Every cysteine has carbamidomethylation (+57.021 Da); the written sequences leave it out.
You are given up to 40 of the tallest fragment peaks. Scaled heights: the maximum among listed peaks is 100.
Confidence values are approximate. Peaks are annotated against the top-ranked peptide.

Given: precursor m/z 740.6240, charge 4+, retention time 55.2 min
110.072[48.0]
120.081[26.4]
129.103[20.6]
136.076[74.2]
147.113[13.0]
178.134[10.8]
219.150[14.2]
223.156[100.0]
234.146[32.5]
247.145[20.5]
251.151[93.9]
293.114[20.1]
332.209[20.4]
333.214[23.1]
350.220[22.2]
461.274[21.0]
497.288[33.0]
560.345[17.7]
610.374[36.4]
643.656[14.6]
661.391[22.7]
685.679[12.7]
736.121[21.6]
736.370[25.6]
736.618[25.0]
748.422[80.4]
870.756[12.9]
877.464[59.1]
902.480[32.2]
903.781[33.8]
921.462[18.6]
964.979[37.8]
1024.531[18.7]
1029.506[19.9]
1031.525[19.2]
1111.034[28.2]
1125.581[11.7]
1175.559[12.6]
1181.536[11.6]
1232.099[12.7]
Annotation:
- Imm-H, 110.07
- Imm-F, 120.08
- y1-H2O, 129.10
- Imm-Y, 136.08
- y1, 147.11
- int(VF-CO), 219.15
- a2, 223.16
- y2, 234.15
- int(VF), 247.15
- b2, 251.15
- int(EY), 293.11
- b3-H2O, 332.21
- y3, 333.21
- b3, 350.22
- y4, 461.27
- b4, 497.29
- y5, 560.35
- b5, 610.37
- y17+++, 643.66
- y6, 661.39
- p-H2O++++, 736.12
- p-NH3++++, 736.37
- p-NH3++++ iso1, 736.62
- y7, 748.42
- y22+++, 870.76
- y8, 877.46
- b7, 902.48
- y23+++, 903.78
- y16++, 921.46
- y17++, 964.98
- y9, 1024.53
- y18++, 1029.51
- b8, 1031.53
- y19++, 1111.03
- y10, 1125.58
- y20++, 1175.56
- y21++, 1232.10
Putative peptide: HIVFLEYESSEKEKDTFESTVQVSK (confidence 0.99)
PTMs: none
Molecular formula: C132H203N31O46
Mass error: +5.8 ppm
Bond coverage: 18 of 24
Source protein: Phosphatidylinositol-3,5-bisphosphate 3-phosphatase MTMR14 (MTMR14, Q8NCE2)
Protein positions: 88-112

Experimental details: The sample under study is from Homo sapiens. The peptides come from proteins digested with trypsin. Acquired with HCD fragmentation.